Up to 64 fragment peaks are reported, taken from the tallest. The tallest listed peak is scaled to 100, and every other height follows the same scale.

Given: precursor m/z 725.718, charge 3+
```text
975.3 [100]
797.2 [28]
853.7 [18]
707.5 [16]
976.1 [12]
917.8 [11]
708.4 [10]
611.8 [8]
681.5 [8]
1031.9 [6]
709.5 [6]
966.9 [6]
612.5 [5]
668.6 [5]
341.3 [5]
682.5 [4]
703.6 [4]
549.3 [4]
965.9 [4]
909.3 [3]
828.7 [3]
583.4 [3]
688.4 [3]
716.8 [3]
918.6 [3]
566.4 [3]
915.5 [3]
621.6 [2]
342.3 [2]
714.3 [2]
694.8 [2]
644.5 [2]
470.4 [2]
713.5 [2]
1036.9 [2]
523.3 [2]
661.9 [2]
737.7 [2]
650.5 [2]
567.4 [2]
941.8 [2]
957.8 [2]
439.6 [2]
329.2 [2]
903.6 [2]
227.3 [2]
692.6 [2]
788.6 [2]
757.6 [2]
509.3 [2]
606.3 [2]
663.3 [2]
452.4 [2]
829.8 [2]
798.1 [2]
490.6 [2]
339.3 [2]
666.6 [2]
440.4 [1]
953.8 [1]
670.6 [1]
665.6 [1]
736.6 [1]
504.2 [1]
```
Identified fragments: 611.8 = y12++, 668.6 = y13++ +L, 797.2 = y15++ +EQ, 853.7 = y16++ +L, 917.8 = y17++ +Q, 975.3 = y18++ +D, 566.4 = b5-NH3
Sequences that fit:
- IIDQLEQLGYVSSANGSKPR (confidence 90%)
Mods: none; Calculated monoisotopic mass: 2174.1331 Da; Share of listed intensity explained: 49%; Bonds covered: 6 of 19; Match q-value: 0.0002; Protein: FtsK/SpoIIIE (DNA translocase stage III) family protein (NWMN_1634, A0A0H3K908); Residues: 1243-1262; Organism: Staphylococcus aureus; Neutral mass: 2174.132 Da

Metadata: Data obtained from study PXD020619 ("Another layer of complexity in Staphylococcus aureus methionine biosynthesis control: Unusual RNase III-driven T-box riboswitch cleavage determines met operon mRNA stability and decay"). Organism(s): Staphylococcus aureus subsp. aureus str. Newman. The sample was digested using trypsin. These are CID spectra. Fragment m/z values are accurate only to about 0.5.